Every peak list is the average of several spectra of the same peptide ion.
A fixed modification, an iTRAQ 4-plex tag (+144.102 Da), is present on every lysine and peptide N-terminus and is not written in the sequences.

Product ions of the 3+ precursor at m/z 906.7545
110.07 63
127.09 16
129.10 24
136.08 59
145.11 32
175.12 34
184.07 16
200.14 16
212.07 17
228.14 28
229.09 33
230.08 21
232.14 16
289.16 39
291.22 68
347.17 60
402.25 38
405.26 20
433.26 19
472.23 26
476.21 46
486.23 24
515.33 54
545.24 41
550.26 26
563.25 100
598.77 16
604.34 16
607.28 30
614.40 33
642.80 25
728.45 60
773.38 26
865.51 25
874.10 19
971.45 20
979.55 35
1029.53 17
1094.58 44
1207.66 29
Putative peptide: SDESPLS(ph)EQNAEIDNHNVLINR
P(correct): 98%
Modified residues: phosphorylation on S7 | Cleavages seen: 15 of 21 | Residues the ladder does not order: P5-L6, S7-E12
Explained peaks:
175.12	y1
289.16	y2
402.25	y3
515.33	y4
614.40	y5
728.45	y6
865.51	y7
433.26	y7++
979.55	y8
1094.58	y9
1207.66	y10
604.34	y10++
232.14	b1
347.17	b2
476.21	b3
563.25	b4
773.38	b6
1029.53	y18-H3PO4++
545.24	b4-H2O
971.45	b8-H3PO4
874.10	parent-H3PO4+++
200.14	internal-IN-CO
228.14	internal-IN
230.08	internal-DN
110.07	Imm-H
145.11	intact tag

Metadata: The sample was taken from Plasmodium falciparum. How were the ions fragmented? By HCD.